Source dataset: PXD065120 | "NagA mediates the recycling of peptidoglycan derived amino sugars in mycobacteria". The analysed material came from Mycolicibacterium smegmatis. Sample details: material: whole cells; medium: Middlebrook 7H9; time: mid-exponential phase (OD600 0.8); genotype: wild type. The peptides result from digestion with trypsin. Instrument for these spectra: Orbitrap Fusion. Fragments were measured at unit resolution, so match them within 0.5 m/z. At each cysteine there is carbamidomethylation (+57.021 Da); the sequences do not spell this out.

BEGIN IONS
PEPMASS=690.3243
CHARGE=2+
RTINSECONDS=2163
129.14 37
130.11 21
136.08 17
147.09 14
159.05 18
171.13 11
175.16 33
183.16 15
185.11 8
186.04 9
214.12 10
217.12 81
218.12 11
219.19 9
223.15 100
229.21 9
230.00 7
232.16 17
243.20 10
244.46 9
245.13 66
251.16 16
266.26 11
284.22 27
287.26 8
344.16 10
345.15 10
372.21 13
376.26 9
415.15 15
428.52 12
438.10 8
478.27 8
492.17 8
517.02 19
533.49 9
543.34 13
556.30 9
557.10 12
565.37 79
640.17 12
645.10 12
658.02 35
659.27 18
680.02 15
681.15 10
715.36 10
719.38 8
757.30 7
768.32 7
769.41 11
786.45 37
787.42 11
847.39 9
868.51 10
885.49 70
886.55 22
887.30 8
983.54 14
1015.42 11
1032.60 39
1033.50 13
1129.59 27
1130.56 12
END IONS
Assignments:
147.09	y1
284.22	y2
415.15	y3
543.34	y4
786.45	y6
885.49	y7
1032.60	y8
517.02	y8++
1129.59	y9
565.37	y9++
251.16	b2
129.14	y1-H2O
266.26	y2-H2O
768.32	y6-H2O
769.41	y6-NH3
478.27	b4-NH3
223.15	a2
136.08	Imm-Y
787.42	y6 iso1
886.55	y7 iso1
1033.50	y8 iso1
1130.56	y9 iso1
Peptide candidates:
- SYPFVNEQMHK - 99%
Molecular formula: C62H90N16O18S
Monoisotopic mass: 1378.6340 Da
Precursor mass error: +0.1 ppm
Matched intensity: 49%